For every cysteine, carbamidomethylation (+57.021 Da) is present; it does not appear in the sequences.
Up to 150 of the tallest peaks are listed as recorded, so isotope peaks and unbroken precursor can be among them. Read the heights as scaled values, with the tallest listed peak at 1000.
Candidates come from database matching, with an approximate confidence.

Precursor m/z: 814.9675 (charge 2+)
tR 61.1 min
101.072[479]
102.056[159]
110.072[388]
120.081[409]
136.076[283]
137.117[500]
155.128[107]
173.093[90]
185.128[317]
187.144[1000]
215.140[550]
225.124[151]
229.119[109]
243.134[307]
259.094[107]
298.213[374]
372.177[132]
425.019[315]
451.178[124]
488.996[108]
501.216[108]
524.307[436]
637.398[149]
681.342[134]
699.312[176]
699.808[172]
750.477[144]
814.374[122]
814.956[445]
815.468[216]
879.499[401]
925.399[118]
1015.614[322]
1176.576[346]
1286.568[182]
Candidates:
- EIEELK[Label:13C(6)15N(2)]ELLPEIR[Label:13C(6)15N(4)], probability 99%
Mods: a heavy SILAC label on K6 and a heavy SILAC label on R13 | Mass error: +3.2 ppm | Intensity explained: 33% | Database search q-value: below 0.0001 | Measured neutral mass: 1627.920 Da
Annotated peaks:
m/z 185.128: y1
m/z 298.213: y2
m/z 524.307: y4
m/z 637.398: y5
m/z 750.477: y6
m/z 1015.614: y8
m/z 243.134: b2
m/z 372.177: b3
m/z 501.216: b4
m/z 225.124: b2-H2O
m/z 102.056: a1
m/z 215.140: a2

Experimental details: Sample details: organism: Homo sapiens; hepatitis C virus; strain: Huh7.5; material: cell lysate streptavidin pull-down; extract: biotinylated proteins, streptavidin enrichment, in-gel trypsin digest. The proteins underwent trypsin digestion. Instrument: Q Exactive (fragmentation by HCD).